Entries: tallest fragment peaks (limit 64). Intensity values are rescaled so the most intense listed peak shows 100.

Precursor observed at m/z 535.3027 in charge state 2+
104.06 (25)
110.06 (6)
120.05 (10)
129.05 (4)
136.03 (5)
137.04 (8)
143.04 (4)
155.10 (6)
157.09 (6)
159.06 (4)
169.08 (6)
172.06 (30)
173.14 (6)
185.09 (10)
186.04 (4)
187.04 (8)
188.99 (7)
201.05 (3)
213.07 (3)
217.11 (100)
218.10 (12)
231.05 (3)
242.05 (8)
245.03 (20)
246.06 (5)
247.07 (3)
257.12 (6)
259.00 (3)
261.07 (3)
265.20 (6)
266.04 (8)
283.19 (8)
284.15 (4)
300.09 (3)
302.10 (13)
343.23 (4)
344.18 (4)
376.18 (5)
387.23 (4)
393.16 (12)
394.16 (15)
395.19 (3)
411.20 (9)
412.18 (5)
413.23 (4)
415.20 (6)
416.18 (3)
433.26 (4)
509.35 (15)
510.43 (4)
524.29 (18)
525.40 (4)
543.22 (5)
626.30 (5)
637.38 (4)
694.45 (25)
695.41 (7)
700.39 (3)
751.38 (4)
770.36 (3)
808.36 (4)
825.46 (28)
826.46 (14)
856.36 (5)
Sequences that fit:
  MIMGIIQQK[+8.0142] (99%)
Mods: a heavy SILAC label on K9
Formula: C40[13C]6H84N10[15N]2O12S2
Monoisotopic mass: 1068.5915 Da
Explained intensity: 52%
Neutral mass: 1068.591 Da
Fragment ions:
- y1-H2O, 137.04
- y1, 155.10
- a2, 217.11
- b2, 245.03
- y2-H2O, 265.20
- y2, 283.19
- b3, 376.18
- y3-H2O, 393.16
- y3-NH3, 394.16
- y3-NH3 M+1, 395.19
- y3, 411.20
- b4-H2O, 415.20
- b4, 433.26
- y4, 524.29
- y4 M+1, 525.40
- y5, 637.38
- y6, 694.45
- y6 M+1, 695.41
- b7-NH3, 770.36
- y7, 825.46
- y7 M+1, 826.46

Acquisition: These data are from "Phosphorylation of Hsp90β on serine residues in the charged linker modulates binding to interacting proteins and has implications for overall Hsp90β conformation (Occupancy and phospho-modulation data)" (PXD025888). The sample was prepared from Homo sapiens. Spectra were acquired on Orbitrap Fusion. Fragment masses are of low resolution, good to about 0.5 m/z.